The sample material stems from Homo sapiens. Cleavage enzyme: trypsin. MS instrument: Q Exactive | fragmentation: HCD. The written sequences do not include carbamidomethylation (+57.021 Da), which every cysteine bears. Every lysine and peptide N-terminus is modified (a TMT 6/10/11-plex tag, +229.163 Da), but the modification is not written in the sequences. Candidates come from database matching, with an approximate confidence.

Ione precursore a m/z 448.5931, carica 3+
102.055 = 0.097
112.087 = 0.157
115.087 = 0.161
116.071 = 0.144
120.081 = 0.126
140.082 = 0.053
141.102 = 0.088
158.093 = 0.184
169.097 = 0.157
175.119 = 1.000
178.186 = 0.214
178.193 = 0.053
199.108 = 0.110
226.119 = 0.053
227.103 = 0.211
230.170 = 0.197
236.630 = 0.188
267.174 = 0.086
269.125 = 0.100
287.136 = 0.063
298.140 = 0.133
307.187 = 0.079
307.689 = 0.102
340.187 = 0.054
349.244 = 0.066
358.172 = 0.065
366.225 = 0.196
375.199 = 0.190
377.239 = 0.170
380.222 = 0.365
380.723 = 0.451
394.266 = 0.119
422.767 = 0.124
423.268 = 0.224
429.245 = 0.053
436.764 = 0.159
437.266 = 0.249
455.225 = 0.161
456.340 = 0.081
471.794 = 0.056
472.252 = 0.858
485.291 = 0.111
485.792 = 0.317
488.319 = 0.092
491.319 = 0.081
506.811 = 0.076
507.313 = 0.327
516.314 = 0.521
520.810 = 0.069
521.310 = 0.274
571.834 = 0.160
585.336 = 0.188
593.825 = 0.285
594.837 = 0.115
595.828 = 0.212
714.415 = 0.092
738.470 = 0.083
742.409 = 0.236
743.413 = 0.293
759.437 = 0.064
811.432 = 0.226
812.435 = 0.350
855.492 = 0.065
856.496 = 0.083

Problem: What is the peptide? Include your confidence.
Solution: FRPELPAER (confident)

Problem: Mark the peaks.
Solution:
  102.055 E immonium
  112.087 R-NH3 immonium
  120.081 F immonium
  141.102 internal-PA-CO
  158.093 y1-NH3
  169.097 internal-PA
  175.119 y1
  199.108 internal-PE-CO
  227.103 internal-PE
  230.170 cleaved tag
  236.630 y4^2
  267.174 b2^2
  287.136 y2-NH3
  298.140 internal-PAE
  307.187 b3-NH3^2
  340.187 internal-PEL
  349.244 a1
  358.172 y3-NH3
  375.199 y3
  377.239 b1
  380.222 b4^2
  436.764 b5^2
  455.225 y4-NH3
  472.252 y4
  485.291 b6^2
  516.314 b2-NH3
  520.810 b7^2
  585.336 y5
  742.409 b4-NH3
  759.437 b4
  811.432 y7
  855.492 b5-NH3

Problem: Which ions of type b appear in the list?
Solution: b1, b2, b4, b5, b6 and b7.

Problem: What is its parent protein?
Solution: Amine oxidase [flavin-containing] A (MAOA, P21397), residues 283 to 291.